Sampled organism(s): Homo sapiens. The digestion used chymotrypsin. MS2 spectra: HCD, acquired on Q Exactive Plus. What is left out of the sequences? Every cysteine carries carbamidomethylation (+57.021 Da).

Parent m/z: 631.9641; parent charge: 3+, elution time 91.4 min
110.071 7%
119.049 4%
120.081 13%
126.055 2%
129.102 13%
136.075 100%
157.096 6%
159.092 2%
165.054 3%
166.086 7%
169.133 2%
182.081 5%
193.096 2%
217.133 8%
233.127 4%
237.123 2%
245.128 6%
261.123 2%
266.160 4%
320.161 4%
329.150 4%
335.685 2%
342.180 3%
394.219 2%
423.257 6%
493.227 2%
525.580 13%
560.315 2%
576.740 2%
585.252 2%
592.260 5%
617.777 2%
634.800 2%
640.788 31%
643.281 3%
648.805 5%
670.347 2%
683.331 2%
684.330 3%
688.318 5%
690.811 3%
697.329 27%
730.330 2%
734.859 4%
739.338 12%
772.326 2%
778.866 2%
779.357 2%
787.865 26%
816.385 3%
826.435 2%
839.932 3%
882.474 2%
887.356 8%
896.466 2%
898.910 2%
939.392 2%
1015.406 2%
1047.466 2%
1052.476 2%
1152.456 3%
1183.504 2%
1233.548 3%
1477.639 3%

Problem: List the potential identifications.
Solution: VGYPPFWDEDQHKLY, 0.99

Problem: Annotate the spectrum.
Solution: 110.071 = immonium H, 120.081 = immonium F, 129.102 = a2, 136.075 = immonium Y, 157.096 = b2, 159.092 = immonium W, 182.081 = y1, 217.133 = internal PF-CO, 233.127 = internal YP-CO, 245.128 = internal PF, 261.123 = internal YP, 266.160 = internal HK, 320.161 = b3, 342.180 = internal PPF, 394.219 = internal QHK, 423.257 = y3, 525.580 = y12³⁺, 560.315 = y4, 643.281 = internal PPFWD, 690.811 = y10²⁺, 730.330 = y11-H2O²⁺, 739.338 = y11²⁺, 772.326 = internal PPFWDE, 778.866 = y12-H2O²⁺, 779.357 = y12-NH3²⁺, 787.865 = y12²⁺, 1047.466 = y8, 1233.548 = y9